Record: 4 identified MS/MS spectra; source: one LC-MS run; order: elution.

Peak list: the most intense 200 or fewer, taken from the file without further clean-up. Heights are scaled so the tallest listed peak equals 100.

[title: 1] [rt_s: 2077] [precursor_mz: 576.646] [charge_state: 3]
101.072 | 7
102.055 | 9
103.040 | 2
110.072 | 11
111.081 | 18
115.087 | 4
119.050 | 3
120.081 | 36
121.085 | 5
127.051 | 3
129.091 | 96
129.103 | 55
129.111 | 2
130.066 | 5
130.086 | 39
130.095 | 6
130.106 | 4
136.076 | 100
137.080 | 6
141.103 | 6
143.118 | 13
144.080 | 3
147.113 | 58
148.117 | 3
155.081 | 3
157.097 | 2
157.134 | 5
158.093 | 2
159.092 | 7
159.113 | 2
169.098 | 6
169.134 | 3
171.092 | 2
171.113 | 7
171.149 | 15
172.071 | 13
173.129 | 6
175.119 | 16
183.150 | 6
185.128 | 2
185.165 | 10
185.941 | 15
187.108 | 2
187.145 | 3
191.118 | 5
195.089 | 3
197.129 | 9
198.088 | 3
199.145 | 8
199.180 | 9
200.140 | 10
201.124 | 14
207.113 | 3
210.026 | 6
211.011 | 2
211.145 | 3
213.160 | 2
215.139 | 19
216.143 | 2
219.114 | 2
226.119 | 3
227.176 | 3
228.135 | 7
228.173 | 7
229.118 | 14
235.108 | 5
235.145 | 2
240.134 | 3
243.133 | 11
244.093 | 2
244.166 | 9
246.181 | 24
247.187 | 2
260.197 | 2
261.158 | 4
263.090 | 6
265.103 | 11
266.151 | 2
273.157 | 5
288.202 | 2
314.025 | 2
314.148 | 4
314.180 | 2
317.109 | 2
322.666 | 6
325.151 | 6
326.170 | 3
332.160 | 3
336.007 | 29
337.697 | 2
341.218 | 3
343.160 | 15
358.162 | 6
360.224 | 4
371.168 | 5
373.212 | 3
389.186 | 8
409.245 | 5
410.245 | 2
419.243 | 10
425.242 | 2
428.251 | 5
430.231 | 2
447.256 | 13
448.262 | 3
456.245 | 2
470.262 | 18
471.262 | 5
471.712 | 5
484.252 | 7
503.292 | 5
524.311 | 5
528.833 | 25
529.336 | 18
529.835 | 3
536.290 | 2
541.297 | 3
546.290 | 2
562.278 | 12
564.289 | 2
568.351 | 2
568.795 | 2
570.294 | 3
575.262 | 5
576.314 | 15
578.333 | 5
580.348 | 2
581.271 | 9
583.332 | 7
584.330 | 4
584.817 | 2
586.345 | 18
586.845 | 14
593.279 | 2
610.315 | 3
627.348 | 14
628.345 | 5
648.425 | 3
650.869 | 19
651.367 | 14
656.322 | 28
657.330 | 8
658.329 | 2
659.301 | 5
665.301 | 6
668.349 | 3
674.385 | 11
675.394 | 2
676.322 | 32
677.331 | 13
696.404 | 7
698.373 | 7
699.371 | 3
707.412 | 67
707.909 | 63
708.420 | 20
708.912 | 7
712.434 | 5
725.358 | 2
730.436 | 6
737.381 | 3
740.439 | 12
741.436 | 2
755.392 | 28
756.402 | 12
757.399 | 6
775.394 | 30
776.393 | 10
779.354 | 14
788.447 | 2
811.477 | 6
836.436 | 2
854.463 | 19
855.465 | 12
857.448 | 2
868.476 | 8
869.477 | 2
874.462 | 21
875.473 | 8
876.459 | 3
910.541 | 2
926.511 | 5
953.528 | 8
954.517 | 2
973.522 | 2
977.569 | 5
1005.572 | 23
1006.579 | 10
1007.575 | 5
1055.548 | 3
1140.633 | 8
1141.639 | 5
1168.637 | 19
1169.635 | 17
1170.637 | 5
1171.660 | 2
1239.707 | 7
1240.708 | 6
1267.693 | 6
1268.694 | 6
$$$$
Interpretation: KDSPLDVVVVNDSGGVK
Assignment confidence: very high, 99%
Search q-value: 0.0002
Residues the ladder does not order: K1-L5
Identified fragments: y1-H2O at 129.103; y1-NH3 at 130.086; y1 at 147.113; y1 iso1 at 148.117; b2-H2O at 226.119; y2-H2O at 228.173; y2 at 246.181; y2 iso1 at 247.187; internal-NDS at 317.109; internal-PLD at 326.170; y4 at 360.224; internal-PLDV at 425.242; y5-NH3 at 430.231; y5 at 447.256; y5 iso1 at 448.262; internal-PLDVV at 524.311; b5 at 541.297; y6 at 562.278; b6 at 656.322; b6 iso1 at 657.330; b6 iso2 at 658.329; y7-NH3 at 659.301; y7 at 676.322; y7 iso1 at 677.331; b7-H2O at 737.381; b7 at 755.392; b7 iso1 at 756.402; b7 iso2 at 757.399; y8 at 775.394; y8 iso1 at 776.393; b8 at 854.463; b8 iso1 at 855.465; y9 at 874.462; y9 iso1 at 875.473; b9 at 953.528; y10 at 973.522

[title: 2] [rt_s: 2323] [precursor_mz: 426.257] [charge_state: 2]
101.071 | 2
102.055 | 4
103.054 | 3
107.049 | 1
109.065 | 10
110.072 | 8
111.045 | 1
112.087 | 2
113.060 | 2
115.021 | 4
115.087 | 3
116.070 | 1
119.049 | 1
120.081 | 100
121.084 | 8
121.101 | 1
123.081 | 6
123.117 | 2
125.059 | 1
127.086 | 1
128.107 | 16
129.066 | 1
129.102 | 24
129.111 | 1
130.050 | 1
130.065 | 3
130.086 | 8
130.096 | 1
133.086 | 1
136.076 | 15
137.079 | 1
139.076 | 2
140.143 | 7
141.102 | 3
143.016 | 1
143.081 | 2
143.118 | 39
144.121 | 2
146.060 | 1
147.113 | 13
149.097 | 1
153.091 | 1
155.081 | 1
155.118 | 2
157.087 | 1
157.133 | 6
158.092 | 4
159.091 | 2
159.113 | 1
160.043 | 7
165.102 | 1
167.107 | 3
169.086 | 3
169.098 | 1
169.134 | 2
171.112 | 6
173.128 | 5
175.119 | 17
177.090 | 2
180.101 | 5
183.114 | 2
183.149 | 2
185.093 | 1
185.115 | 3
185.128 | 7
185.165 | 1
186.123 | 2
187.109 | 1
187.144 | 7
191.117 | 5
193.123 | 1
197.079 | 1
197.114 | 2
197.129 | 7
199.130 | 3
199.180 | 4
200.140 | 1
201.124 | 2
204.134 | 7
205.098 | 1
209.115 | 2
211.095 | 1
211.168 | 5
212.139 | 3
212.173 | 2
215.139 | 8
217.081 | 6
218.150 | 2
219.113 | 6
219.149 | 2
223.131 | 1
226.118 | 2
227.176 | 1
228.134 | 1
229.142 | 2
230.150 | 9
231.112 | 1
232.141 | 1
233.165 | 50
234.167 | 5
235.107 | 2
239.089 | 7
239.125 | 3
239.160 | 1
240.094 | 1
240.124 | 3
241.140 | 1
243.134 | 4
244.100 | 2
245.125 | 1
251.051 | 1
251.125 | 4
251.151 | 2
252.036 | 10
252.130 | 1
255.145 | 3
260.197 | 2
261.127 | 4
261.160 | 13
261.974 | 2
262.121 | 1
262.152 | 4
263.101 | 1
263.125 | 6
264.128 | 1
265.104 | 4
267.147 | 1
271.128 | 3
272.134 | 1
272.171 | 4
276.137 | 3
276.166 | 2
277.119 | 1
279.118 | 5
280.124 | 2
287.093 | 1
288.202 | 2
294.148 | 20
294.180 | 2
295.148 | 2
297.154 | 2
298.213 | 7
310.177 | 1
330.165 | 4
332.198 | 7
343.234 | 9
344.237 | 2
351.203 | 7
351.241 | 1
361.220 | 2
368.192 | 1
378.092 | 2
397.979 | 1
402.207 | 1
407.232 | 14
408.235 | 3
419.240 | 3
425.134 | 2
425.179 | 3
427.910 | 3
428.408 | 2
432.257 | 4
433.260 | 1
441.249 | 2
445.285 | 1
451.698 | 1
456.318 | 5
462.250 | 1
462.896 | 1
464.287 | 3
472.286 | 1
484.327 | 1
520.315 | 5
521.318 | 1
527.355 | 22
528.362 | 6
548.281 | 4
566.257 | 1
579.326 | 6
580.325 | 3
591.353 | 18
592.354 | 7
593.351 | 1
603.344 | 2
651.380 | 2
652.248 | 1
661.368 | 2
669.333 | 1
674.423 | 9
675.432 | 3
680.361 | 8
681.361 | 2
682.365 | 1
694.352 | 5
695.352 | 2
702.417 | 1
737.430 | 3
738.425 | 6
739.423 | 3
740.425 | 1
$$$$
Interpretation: LFAILM(ox)K
Assignment confidence: very high, 99%
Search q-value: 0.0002
Residues the ladder does not order: none
Identified fragments: imm(F) at 120.081; imm(F) iso1 at 121.084; y1-H2O at 129.102; y1-NH3 at 130.086; y1 at 147.113; y2-CH4SO at 230.150; a2 at 233.165; a2 iso1 at 234.167; b2 at 261.160; y2-H2O at 276.137; y2-NH3 at 277.119; y2 at 294.148; internal-AIL at 298.213; b3 at 332.198; y3-CH4SO at 343.234; y3-CH4SO iso1 at 344.237; y3 at 407.232; y3 iso1 at 408.235; b4 at 445.285; y4-CH4SO at 456.318; y4 at 520.315; y4 iso1 at 521.318; y5-CH4SO at 527.355; y5-CH4SO iso1 at 528.362; y5 at 591.353; y5 iso1 at 592.354; y6-CH4SO at 674.423; y6-CH4SO iso1 at 675.432; y6 at 738.425; y6 iso1 at 739.423; y6 iso2 at 740.425

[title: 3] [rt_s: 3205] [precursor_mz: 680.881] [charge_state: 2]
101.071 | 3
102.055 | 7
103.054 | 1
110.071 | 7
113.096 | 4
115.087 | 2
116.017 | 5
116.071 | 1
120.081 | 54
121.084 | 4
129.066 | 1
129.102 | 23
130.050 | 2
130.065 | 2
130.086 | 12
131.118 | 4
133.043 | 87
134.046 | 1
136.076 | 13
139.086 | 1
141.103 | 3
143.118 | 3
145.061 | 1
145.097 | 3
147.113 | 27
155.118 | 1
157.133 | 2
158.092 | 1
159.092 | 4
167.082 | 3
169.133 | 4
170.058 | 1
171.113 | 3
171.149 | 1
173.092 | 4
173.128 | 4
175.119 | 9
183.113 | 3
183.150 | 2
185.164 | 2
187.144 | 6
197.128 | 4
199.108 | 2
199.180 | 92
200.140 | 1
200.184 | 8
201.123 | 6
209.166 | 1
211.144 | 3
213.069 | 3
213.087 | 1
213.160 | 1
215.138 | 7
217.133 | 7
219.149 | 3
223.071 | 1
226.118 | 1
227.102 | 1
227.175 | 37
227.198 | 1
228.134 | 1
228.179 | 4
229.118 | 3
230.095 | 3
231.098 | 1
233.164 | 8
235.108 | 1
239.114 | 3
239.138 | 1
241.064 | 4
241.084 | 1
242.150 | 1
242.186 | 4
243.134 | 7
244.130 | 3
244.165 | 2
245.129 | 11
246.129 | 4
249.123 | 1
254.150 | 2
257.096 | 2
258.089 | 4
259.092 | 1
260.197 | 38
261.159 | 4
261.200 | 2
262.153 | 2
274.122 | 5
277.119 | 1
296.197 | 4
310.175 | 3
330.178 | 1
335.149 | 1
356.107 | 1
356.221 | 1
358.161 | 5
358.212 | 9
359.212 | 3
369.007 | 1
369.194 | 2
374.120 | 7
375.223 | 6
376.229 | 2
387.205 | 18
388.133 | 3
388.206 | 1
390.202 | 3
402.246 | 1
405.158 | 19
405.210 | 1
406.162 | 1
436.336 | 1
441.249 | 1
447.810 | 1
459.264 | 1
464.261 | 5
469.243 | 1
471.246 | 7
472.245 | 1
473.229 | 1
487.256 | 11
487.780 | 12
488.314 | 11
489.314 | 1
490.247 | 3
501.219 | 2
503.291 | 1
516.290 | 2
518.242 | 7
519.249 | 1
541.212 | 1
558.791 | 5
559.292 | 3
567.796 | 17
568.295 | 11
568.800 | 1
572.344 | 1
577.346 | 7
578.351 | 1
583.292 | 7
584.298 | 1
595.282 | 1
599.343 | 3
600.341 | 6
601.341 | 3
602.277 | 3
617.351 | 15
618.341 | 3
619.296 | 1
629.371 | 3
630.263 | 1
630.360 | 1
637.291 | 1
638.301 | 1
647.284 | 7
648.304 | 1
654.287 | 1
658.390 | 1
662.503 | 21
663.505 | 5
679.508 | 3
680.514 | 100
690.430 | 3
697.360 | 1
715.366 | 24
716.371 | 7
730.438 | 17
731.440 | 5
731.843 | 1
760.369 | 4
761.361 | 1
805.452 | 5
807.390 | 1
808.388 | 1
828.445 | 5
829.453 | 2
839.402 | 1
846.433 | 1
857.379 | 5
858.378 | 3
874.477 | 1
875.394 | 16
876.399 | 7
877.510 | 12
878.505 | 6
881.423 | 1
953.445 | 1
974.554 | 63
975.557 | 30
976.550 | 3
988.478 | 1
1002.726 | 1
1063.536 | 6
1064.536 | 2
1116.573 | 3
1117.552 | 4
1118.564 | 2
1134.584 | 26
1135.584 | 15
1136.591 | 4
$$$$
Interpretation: LIC(cam)PFLELDIK
Assignment confidence: very high, 99%
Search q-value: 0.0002
Residues the ladder does not order: E7-L8
Identified fragments: imm(E) at 102.055; imm(F) at 120.081; imm(F) iso1 at 121.084; y1-H2O at 129.102; y1-NH3 at 130.086; imm(C(cam)) at 133.043; imm(C(cam)) iso1 at 134.046; y1 at 147.113; a2 at 199.180; a2 iso1 at 200.184; internal-LD-CO at 201.123; b2-H2O at 209.166; internal-LE-CO at 215.138; internal-PF-CO at 217.133; b2 at 227.175; b2 iso1 at 228.179; internal-LD at 229.118; internal-C(cam)P-CO at 230.095; internal-C(cam)P-CO iso1 at 231.098; internal-FL-CO at 233.164; y2-H2O at 242.186; internal-LE at 243.134; internal-PF at 245.129; internal-IC(cam)-CO at 246.129; internal-C(cam)P at 258.089; internal-C(cam)P iso1 at 259.092; y2 at 260.197; internal-FL at 261.159; y2 iso1 at 261.200; internal-IC(cam) at 274.122; internal-ELD at 358.161; internal-PFL at 358.212; internal-PFL iso1 at 359.212; b3-H2O at 369.194; y3 at 375.223; y3 iso1 at 376.229; b3 at 387.205; b3 iso1 at 388.206; internal-FLE at 390.202; internal-C(cam)PF at 405.158; internal-C(cam)PF iso1 at 406.162; internal-LELD at 471.246; internal-LELD iso1 at 472.245; internal-PFLE at 487.256; y8^2+ at 487.780; internal-IC(cam)PF at 518.242; internal-IC(cam)PF iso1 at 519.249; y9-H2O^2+ at 558.791; y9-H2O^2+ iso1 at 559.292; y9^2+ at 567.796; y9^2+ iso1 at 568.295; y9^2+ iso2 at 568.800; y5-H2O at 599.343; internal-PFLEL at 600.341; internal-PFLEL iso1 at 601.341; y5 at 617.351; internal-PFLELD at 715.366; internal-PFLELD iso1 at 716.371; y6 at 730.438; y6 iso1 at 731.440; y7 at 877.510; y8 at 974.554; y8 iso1 at 975.557; y9-H2O at 1116.573; y9-NH3 at 1117.552; y9-NH3 iso1 at 1118.564; y9 at 1134.584; y9 iso1 at 1135.584; y9 iso2 at 1136.591

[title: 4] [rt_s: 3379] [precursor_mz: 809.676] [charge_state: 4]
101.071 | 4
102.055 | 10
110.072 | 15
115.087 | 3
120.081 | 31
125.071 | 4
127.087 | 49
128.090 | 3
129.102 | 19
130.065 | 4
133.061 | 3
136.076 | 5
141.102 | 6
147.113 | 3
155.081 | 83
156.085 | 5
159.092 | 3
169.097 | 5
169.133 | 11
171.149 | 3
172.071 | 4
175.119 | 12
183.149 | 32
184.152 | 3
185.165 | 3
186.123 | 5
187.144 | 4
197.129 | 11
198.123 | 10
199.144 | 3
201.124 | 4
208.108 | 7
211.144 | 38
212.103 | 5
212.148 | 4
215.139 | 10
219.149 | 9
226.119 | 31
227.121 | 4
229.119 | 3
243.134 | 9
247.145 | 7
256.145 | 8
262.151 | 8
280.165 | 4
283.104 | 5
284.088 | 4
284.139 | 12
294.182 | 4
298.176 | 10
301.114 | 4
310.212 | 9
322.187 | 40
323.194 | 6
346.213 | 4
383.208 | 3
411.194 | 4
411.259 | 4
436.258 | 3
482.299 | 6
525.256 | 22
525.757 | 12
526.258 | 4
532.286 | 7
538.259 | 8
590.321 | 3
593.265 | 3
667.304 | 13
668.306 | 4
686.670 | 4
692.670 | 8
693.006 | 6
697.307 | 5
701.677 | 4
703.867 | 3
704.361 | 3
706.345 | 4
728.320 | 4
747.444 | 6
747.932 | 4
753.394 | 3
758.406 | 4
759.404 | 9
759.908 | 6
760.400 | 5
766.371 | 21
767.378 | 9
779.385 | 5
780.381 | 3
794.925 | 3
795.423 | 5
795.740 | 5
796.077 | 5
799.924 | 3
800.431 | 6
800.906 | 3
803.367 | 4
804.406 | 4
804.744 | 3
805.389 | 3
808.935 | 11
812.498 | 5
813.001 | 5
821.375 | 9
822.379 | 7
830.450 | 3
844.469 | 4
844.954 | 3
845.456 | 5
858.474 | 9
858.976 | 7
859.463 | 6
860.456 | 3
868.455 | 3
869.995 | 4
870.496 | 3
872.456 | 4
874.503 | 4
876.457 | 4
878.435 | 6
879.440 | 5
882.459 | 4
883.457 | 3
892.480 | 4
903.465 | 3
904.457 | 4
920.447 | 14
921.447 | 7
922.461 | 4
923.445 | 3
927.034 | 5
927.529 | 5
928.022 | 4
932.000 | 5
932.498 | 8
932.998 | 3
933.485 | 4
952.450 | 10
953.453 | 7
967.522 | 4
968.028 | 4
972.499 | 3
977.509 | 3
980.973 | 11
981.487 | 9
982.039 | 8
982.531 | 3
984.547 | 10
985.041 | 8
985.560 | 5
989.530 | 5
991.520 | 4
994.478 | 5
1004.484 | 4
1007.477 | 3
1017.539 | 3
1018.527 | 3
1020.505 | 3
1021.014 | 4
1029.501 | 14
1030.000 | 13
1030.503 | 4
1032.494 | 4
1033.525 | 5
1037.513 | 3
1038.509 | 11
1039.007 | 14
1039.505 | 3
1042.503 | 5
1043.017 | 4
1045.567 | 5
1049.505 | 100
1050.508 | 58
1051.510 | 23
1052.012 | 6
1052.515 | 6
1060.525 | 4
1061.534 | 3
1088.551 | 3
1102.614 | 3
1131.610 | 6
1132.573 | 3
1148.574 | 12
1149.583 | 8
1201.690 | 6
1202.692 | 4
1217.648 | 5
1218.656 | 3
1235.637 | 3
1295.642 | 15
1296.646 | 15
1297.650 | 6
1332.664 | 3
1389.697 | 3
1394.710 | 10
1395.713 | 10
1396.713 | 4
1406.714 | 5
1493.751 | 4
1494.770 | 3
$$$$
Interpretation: GPAPLSLALAHADIDDGKVVFVPWVETDFR
Assignment confidence: high, 90%
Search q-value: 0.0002
Residues the ladder does not order: P4-L5, S6-V19, T27-D28
Identified fragments: imm(E) at 102.055; imm(H) at 110.072; imm(F) at 120.081; a2 at 127.087; a2 iso1 at 128.090; internal-PA-CO at 141.102; b2 at 155.081; b2 iso1 at 156.085; imm(W) at 159.092; internal-PA at 169.097; internal-VP-CO at 169.133; internal-VV-CO at 171.149; y1 at 175.119; internal-PL-CO at 183.149; internal-PL-CO iso1 at 184.152; internal-GK at 186.123; internal-VP at 197.129; a3 at 198.123; internal-VV at 199.144; internal-LS at 201.124; b3-H2O at 208.108; internal-PL at 211.144; internal-PL iso1 at 212.148; internal-VF-CO at 219.149; b3 at 226.119; b3 iso1 at 227.121; internal-DI at 229.119; internal-VF at 247.145; internal-PW-CO at 256.145; internal-PLS-H2O at 280.165; internal-PW at 284.139; internal-PLS at 298.176; y2 at 322.187; internal-VVF at 346.213; internal-VPW at 383.208; internal-PLSL at 411.259; b5 at 436.258; internal-PLSLA at 482.299; y8^2+ at 525.256; y8^2+ iso1 at 525.757; y8^2+ iso2 at 526.258; y4 at 538.259; y5 at 667.304; y5 iso1 at 668.306; internal-PWVETD at 728.320; y27^4+ at 753.394; y6 at 766.371; y6 iso1 at 767.378; y29^4+ at 795.423; y7 at 952.450; y7 iso1 at 953.453; y8 at 1049.505; y8 iso1 at 1050.508; y8 iso2 at 1051.510; y8 iso3 at 1052.515; y18-NH3^2+ at 1060.525; y9 at 1148.574; y9 iso1 at 1149.583; y10 at 1295.642; y10 iso1 at 1296.646; y10 iso2 at 1297.650; y11 at 1394.710; y11 iso1 at 1395.713; y11 iso2 at 1396.713

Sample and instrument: In terms of species, the sample is from Nicotiana benthamiana. Experimental condition: material: leaf GFP affinity capture eluate; extract: GFP-Trap pull-down, in-gel trypsin digest. Proteolytic enzyme: trypsin. The peptides were measured on Q Exactive.